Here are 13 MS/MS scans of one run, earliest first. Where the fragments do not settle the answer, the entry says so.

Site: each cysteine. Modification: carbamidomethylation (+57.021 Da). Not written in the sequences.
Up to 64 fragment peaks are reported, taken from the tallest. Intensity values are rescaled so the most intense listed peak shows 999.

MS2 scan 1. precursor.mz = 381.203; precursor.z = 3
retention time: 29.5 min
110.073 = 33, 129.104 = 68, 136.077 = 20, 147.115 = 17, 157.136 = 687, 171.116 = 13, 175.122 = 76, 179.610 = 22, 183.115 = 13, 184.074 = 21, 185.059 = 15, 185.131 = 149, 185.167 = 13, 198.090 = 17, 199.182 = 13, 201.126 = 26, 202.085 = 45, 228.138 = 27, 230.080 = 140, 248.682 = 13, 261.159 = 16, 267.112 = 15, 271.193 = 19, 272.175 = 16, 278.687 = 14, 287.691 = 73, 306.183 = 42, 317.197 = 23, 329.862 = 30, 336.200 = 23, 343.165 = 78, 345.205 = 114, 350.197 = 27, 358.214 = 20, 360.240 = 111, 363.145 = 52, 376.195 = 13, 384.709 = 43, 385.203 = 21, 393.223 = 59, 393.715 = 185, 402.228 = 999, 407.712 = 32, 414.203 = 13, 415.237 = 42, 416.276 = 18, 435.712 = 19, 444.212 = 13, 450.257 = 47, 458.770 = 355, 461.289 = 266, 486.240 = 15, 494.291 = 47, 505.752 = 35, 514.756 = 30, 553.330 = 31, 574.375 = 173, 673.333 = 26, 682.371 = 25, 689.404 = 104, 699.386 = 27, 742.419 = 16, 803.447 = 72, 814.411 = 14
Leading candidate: IGTGMEHVAAR (80%)
Explained peaks: [(110.073, "imm(H)"), (171.116, "b2"), (175.122, "y1"), (317.197, "y3"), (435.712, "y8²⁺"), (486.240, "y9²⁺"), (505.752, "y10-H2O²⁺"), (514.756, "y10²⁺"), (553.330, "y5"), (682.371, "y6")]

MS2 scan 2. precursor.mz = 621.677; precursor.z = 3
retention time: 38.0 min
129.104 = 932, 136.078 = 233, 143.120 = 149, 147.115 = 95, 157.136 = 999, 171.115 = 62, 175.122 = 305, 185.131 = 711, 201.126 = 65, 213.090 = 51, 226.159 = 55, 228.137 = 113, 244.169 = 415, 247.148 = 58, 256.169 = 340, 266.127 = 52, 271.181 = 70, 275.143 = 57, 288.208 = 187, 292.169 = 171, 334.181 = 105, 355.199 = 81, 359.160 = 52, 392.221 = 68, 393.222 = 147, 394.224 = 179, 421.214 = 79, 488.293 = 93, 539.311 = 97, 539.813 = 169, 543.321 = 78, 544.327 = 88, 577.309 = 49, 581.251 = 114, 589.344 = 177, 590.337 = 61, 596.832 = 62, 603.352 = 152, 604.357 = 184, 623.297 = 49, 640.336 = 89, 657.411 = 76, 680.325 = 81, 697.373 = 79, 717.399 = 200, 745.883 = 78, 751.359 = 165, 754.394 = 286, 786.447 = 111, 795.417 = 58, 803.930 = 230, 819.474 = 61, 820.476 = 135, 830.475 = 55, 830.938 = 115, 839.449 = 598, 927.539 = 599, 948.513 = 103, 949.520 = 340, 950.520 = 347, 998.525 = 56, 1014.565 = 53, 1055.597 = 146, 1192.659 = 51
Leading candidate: ALAVNNSHQPLQTAEIR with an M+1 precursor (99%)
Mods: none | Monoisotopic mass: 1860.9806 Da | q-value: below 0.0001
Explained peaks: [(143.120, "internal AV-CO"), (157.136, "a2"), (171.115, "internal AV"), (175.122, "y1"), (185.131, "b2"), (256.169, "b3"), (266.127, "internal HQ"), (271.181, "y2-NH3"), (288.208, "y2"), (488.293, "y4"), (589.344, "y5"), (596.832, "y10²⁺"), (640.336, "internal PLQTAE"), (697.373, "y12²⁺"), (717.399, "y6"), (745.883, "y13-NH3²⁺"), (754.394, "y13²⁺"), (795.417, "y14-NH3²⁺"), (803.930, "y14²⁺"), (830.938, "y15-NH3²⁺"), (839.449, "y15²⁺"), (927.539, "y8"), (1055.597, "y9"), (1192.659, "y10")]

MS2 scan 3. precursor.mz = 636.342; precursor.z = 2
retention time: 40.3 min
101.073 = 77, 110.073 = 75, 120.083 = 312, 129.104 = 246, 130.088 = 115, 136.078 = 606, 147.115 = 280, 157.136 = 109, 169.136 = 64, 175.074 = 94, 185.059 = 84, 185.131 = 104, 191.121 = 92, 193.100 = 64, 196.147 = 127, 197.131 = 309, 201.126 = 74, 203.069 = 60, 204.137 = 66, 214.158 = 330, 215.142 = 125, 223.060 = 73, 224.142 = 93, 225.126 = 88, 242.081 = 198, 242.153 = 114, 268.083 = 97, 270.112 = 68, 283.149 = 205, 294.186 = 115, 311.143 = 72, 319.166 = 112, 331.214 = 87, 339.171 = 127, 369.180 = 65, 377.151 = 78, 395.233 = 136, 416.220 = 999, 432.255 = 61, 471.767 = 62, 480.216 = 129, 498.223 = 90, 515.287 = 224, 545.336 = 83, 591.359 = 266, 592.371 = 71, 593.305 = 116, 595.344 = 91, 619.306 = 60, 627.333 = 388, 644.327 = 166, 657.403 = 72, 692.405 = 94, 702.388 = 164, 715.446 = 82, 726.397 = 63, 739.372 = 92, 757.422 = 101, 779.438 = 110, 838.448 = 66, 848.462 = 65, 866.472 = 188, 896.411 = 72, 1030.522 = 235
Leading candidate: QLN(deam)GTIEVPGDK (90%)
Mods: deamidation on N3 | Monoisotopic mass: 1270.6405 Da | Species: Brochothrix thermosphacta
Explained peaks: [(101.073, "a1"), (129.104, "y1-H2O"), (130.088, "y1-NH3"), (147.115, "y1"), (214.158, "a2"), (224.142, "b2-H2O"), (225.126, "b2-NH3"), (242.153, "b2"), (270.112, "internal PGD"), (319.166, "y3"), (339.171, "b3-H2O"), (369.180, "internal VPGD"), (416.220, "y4"), (498.223, "b5-NH3"), (515.287, "y5"), (627.333, "prec-H2O²⁺"), (644.327, "y6"), (739.372, "b7-H2O"), (757.422, "y7"), (838.448, "b8-H2O"), (1030.522, "y10")]

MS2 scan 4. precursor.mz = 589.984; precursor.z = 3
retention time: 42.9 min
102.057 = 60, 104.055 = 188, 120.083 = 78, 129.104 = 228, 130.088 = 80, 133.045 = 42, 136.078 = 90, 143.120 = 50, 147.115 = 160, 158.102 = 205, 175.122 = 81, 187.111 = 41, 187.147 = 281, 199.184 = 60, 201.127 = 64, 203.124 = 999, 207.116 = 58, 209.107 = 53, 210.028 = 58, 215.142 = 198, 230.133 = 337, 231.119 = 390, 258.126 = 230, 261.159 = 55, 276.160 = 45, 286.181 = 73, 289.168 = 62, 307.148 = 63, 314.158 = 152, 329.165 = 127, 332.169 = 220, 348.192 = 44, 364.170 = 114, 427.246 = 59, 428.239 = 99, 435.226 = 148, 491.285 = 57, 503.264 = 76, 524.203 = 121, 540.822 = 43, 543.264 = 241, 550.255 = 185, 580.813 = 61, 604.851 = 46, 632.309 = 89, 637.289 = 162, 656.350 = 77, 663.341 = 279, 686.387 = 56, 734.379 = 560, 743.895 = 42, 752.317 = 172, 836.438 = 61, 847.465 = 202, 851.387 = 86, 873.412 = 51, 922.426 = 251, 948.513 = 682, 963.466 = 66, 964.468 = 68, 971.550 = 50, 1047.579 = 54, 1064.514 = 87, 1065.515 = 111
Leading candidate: unidentified

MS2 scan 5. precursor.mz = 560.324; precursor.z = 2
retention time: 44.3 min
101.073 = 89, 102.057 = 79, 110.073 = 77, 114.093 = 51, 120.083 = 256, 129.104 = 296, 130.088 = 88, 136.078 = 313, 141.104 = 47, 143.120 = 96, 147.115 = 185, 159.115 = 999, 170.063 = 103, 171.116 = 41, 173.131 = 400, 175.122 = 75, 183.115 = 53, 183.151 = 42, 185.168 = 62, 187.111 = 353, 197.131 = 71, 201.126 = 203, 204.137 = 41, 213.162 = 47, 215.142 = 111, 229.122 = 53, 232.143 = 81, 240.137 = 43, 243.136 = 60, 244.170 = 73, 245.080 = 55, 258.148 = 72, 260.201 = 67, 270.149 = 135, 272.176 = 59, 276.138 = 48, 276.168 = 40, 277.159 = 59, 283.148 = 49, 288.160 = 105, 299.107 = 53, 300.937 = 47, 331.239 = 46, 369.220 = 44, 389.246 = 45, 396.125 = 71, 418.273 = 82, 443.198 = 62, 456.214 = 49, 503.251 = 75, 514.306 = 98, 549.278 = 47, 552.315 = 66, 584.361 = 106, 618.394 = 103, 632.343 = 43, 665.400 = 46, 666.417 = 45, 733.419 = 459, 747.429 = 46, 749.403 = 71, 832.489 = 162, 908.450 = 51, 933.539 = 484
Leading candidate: SVTVDSLSAIK (99%)
Mods: none | Monoisotopic mass: 1118.6183 Da | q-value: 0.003
Explained peaks: [(129.104, "y1-H2O"), (130.088, "y1-NH3"), (147.115, "y1"), (159.115, "a2"), (173.131, "internal VT-CO"), (183.115, "internal VT-H2O"), (187.111, "b2"), (201.126, "internal VT"), (260.201, "y2"), (270.149, "b3-H2O"), (288.160, "b3"), (331.239, "y3"), (369.220, "b4-H2O"), (418.273, "y4"), (618.394, "y6"), (733.419, "y7"), (832.489, "y8"), (933.539, "y9")]

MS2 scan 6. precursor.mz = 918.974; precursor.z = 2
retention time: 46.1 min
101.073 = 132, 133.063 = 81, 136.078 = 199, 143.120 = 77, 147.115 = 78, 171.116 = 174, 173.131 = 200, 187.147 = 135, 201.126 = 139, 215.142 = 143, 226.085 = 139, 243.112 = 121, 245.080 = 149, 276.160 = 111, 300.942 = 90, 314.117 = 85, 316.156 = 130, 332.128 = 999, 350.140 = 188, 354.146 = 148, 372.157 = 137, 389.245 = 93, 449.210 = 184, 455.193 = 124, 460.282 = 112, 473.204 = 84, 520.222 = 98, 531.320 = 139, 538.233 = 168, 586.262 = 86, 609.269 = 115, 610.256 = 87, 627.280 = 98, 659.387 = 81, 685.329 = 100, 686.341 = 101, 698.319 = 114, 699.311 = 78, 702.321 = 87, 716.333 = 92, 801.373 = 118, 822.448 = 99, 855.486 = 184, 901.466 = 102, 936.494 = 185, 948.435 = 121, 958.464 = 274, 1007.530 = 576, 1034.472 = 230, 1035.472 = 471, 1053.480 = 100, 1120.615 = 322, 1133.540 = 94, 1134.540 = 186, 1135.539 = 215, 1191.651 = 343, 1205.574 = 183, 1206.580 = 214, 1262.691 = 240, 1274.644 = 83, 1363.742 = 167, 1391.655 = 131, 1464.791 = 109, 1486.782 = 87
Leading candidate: ENQTTAAIANYQAAIEK with an M+1 precursor (99%)
Mods: none | Monoisotopic mass: 1834.9061 Da | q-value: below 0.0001
Explained peaks: [(101.073, "imm(Q)"), (136.078, "imm(Y)"), (147.115, "y1"), (226.085, "b2-H2O"), (276.160, "y2"), (354.146, "b3-H2O"), (372.157, "b3"), (389.245, "y3"), (455.193, "b4-H2O"), (460.282, "y4"), (473.204, "b4"), (531.320, "y5"), (627.280, "b6-H2O"), (659.387, "y6"), (698.319, "b7-H2O"), (699.311, "b7-NH3"), (716.333, "b7"), (822.448, "y7"), (936.494, "y8"), (1007.530, "y9"), (1120.615, "y10"), (1191.651, "y11"), (1262.691, "y12"), (1363.742, "y13"), (1464.791, "y14")]

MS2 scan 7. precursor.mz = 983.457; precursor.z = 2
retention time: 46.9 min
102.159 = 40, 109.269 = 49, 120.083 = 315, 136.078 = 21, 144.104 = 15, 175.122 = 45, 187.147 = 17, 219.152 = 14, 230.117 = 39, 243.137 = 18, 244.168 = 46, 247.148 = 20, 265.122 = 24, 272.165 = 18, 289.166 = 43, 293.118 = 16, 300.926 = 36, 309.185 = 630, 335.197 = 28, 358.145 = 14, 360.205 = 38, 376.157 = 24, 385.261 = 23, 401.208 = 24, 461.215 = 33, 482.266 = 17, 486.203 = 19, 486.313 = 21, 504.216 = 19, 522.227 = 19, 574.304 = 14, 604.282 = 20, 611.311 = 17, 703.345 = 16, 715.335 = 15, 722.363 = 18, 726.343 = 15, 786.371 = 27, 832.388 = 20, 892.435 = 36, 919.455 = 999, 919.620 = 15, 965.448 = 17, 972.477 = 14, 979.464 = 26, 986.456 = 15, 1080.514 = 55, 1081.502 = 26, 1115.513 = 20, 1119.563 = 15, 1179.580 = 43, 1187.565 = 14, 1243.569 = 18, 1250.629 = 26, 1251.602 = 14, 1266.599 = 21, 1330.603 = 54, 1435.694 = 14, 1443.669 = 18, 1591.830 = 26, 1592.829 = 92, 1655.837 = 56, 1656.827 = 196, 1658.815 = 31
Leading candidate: EYTQLSQEM(ox)LDEFSTK with an M+1 precursor (99%)
Mods: oxidation on M9 | Monoisotopic mass: 1963.8721 Da | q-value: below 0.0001 | Species: Brochothrix thermosphacta
Explained peaks: [(120.083, "imm(F)"), (136.078, "imm(Y)"), (265.122, "a2"), (293.118, "b2"), (335.197, "y3"), (376.157, "b3-H2O"), (482.266, "y4"), (504.216, "b4-H2O"), (522.227, "b4"), (611.311, "y5"), (726.343, "y6"), (786.371, "y13²⁺"), (832.388, "b7-H2O"), (979.464, "b8"), (986.456, "y8"), (1115.513, "y9"), (1243.569, "y10"), (1266.599, "y11-CH4SO"), (1330.603, "y11"), (1443.669, "y12")]

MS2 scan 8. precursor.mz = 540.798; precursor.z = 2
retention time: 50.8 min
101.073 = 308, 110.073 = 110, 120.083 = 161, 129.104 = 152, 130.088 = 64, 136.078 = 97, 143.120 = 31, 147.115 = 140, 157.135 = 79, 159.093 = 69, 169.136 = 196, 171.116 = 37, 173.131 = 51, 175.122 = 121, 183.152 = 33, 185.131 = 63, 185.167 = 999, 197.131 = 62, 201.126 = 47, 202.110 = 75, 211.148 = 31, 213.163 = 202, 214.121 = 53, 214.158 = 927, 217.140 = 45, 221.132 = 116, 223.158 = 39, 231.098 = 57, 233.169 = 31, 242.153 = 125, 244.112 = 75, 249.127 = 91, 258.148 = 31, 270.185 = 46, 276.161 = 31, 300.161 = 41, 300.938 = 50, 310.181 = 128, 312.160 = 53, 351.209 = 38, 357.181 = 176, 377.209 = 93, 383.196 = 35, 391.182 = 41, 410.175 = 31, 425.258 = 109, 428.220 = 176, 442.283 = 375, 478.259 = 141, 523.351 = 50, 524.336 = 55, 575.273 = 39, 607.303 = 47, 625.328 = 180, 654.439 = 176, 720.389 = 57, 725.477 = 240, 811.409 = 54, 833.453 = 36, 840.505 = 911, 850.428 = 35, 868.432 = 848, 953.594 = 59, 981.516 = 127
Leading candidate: VIGWFTTEK (99%)
Mods: none | Monoisotopic mass: 1079.5651 Da | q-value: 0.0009
Explained peaks: [(120.083, "imm(F)"), (129.104, "y1-H2O"), (130.088, "y1-NH3"), (147.115, "y1"), (159.093, "imm(W)"), (185.167, "a2"), (213.163, "b2"), (258.148, "y2-H2O"), (270.185, "b3"), (276.161, "y2"), (377.209, "y3"), (391.182, "internal GWF"), (478.259, "y4"), (625.328, "y5"), (811.409, "y6"), (850.428, "y7-H2O"), (868.432, "y7"), (981.516, "y8")]

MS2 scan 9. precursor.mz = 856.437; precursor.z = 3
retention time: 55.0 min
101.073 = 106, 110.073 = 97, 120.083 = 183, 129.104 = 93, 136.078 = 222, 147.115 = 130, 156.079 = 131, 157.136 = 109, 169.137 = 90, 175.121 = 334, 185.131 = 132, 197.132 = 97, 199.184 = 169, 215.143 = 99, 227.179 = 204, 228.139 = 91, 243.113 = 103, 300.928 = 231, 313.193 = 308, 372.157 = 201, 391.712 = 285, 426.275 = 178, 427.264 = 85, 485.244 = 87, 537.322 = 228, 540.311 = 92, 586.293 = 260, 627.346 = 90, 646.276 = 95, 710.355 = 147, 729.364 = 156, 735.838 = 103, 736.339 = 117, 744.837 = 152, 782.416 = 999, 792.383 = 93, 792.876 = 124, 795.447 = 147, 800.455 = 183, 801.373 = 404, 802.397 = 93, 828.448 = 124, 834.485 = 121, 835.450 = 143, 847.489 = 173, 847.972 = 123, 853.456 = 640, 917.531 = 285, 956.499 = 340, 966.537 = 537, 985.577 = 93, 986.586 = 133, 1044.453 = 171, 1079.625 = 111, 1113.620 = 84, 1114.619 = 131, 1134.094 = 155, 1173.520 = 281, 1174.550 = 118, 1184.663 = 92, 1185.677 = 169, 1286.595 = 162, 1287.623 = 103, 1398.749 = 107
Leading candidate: TSIGDHVFVGCNSNLLAPVTIESH (98%)
Mods: only the fixed ones | Monoisotopic mass: 2566.2486 Da | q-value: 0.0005 | Species: Brochothrix thermosphacta
Explained peaks: [(110.073, "imm(H)"), (120.083, "imm(F)"), (156.079, "y1"), (157.136, "internal LA-CO"), (169.137, "internal PV-CO"), (185.131, "internal LA"), (197.132, "internal PV"), (199.184, "internal LL-CO"), (215.143, "internal TI"), (227.179, "internal LL"), (228.139, "internal NL"), (243.113, "y2"), (372.157, "y3"), (391.712, "y7²⁺"), (485.244, "y4"), (540.311, "y10²⁺"), (586.293, "y5"), (627.346, "internal PVTIES"), (710.355, "b7"), (735.838, "b14-H2O²⁺"), (736.339, "b14-NH3²⁺"), (744.837, "b14²⁺"), (782.416, "y7"), (792.383, "b15-H2O²⁺"), (792.876, "b15-NH3²⁺"), (801.373, "b15²⁺"), (835.450, "y8-H2O"), (853.456, "y8"), (956.499, "b9"), (966.537, "y9"), (1079.625, "y10")]

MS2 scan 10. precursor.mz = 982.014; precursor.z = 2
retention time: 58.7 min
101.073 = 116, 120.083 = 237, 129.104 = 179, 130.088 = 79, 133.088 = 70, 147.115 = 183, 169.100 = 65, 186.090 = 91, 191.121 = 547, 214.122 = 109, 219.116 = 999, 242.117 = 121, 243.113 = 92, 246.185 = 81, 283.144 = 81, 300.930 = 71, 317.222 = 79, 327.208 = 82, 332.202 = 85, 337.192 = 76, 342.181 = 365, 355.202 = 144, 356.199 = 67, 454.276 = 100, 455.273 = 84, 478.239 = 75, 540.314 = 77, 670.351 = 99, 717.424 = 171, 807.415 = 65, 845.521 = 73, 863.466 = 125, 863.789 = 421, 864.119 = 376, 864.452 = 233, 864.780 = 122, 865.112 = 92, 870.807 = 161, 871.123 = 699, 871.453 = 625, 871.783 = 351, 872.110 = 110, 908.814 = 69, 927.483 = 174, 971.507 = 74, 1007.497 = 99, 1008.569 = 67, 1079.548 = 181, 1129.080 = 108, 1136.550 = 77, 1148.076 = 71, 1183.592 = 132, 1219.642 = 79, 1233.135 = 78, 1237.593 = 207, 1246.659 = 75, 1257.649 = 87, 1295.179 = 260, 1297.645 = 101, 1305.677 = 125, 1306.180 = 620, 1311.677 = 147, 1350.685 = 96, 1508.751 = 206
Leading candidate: VNQIGTLTET(-h2o)FDAIEMAK (40%); alternatively VNQIGTLTETFD(-h2o)AIEMAK (35%)
Explained peaks (first sequence): [(101.073, "imm(Q)"), (120.083, "imm(F)"), (129.104, "y1-H2O"), (130.088, "y1-NH3"), (147.115, "y1"), (214.122, "b2"), (342.181, "b3"), (455.273, "b4"), (478.239, "y4"), (1007.497, "y9"), (1136.550, "y10"), (1237.593, "y11"), (1350.685, "y12"), (1508.751, "y14")]

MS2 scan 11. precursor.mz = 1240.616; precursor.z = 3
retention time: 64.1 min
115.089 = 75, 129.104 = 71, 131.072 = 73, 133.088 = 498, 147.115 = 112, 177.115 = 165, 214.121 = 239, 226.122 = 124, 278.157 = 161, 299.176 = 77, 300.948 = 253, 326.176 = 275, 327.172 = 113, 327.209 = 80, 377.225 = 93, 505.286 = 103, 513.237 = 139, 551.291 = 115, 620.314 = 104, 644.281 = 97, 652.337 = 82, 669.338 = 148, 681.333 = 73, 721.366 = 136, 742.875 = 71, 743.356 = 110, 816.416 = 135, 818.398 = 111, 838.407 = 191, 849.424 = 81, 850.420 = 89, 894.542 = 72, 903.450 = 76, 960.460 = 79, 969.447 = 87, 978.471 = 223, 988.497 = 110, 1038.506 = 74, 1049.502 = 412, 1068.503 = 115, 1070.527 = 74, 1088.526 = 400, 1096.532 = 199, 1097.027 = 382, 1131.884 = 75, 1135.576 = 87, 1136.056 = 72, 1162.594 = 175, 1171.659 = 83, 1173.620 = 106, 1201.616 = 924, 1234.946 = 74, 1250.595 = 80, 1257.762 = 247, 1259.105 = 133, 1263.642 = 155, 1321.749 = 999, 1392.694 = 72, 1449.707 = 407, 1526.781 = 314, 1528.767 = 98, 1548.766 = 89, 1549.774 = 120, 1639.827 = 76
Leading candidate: VGDLHFFSGQIPLDPQTGEMVGETIAEQTDQVMK with an M+2 precursor (98%)
Mods: none | Monoisotopic mass: 3716.7702 Da | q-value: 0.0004
Explained peaks: [(129.104, "a2"), (147.115, "y1"), (226.122, "internal PQ"), (278.157, "y2"), (299.176, "internal GQI"), (326.176, "b6-H2O²⁺"), (327.172, "internal PQT"), (377.225, "y3"), (505.286, "y4"), (513.237, "internal PQTGE"), (551.291, "internal PLDPQ"), (620.314, "y5"), (644.281, "internal PQTGEM"), (652.337, "internal PLDPQT"), (669.338, "b6"), (721.366, "y6"), (816.416, "b7"), (849.424, "y7"), (903.450, "b8"), (960.460, "b9"), (978.471, "y8"), (1049.502, "y9"), (1070.527, "b10-H2O"), (1088.526, "b10"), (1096.532, "y20²⁺"), (1097.027, "y20²⁺+i"), (1162.594, "y10"), (1173.620, "a11"), (1201.616, "b11"), (1250.595, "y23-NH3²⁺"), (1259.105, "y23²⁺"), (1263.642, "y11"), (1392.694, "y12"), (1449.707, "y13"), (1526.781, "b14"), (1548.766, "y14"), (1549.774, "b29²⁺")]

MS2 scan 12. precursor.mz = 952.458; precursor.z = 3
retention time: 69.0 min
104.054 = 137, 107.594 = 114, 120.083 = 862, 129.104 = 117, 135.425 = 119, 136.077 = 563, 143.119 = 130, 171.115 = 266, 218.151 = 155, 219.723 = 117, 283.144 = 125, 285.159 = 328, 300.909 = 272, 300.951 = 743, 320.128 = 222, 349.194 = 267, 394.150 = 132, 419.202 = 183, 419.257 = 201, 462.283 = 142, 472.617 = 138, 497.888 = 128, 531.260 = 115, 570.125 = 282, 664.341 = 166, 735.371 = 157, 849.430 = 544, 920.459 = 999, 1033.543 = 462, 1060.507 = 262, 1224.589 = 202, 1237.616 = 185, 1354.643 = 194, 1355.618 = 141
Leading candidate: AVNPATGSQYAYMFDGFIANASDIMAK with an M+2 precursor (80%); alternatively AVNPATGSQ(deam)YAYMFDGFIANASDIMAK with an M+1 precursor (5%)
Species: Brochothrix thermosphacta
Explained peaks (first sequence): [(104.054, "imm(M)"), (120.083, "imm(F)"), (129.104, "y1-H2O"), (136.077, "imm(Y)"), (143.119, "a2"), (171.115, "b2"), (218.151, "y2"), (283.144, "internal NPA"), (285.159, "b3"), (320.128, "internal FDG"), (349.194, "y3"), (394.150, "internal MFD"), (462.283, "y4"), (664.341, "y6"), (735.371, "y7"), (849.430, "y8"), (920.459, "y9"), (1033.543, "y10"), (1060.507, "b11"), (1237.616, "y12"), (1354.643, "b13")]

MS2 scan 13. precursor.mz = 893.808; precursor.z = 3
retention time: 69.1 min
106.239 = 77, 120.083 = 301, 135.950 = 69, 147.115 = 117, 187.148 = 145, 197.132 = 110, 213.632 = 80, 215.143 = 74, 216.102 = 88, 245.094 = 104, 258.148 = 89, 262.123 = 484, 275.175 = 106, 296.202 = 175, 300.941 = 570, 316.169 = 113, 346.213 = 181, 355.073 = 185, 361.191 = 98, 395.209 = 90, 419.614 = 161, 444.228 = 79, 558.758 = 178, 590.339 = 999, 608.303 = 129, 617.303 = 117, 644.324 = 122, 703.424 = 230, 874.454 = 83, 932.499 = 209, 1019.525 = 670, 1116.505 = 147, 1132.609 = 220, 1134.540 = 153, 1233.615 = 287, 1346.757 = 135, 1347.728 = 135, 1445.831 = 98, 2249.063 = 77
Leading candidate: FNVDGGSLENTVVLTISNDLPFAQK with an M+1 precursor (90%)
Mods: none | Monoisotopic mass: 2677.3599 Da | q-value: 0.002 | Species: Brochothrix thermosphacta
Explained peaks: [(120.083, "imm(F)"), (147.115, "y1"), (187.148, "internal LT-CO"), (197.132, "internal LT-H2O"), (215.143, "internal LT"), (216.102, "internal NT"), (245.094, "b2-NH3"), (258.148, "y2-NH3"), (262.123, "b2"), (275.175, "y2"), (316.169, "internal PFA"), (346.213, "y3"), (361.191, "b3"), (444.228, "internal PFAQ"), (590.339, "y5"), (703.424, "y6"), (932.499, "y8"), (1019.525, "y9"), (1116.505, "b11-H2O"), (1132.609, "y10"), (1134.540, "b11"), (1346.757, "y12"), (1445.831, "y13")]

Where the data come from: Protein cleavage by trypsin. The spectra come from Q Exactive HF-X, and fragmentation was by HCD.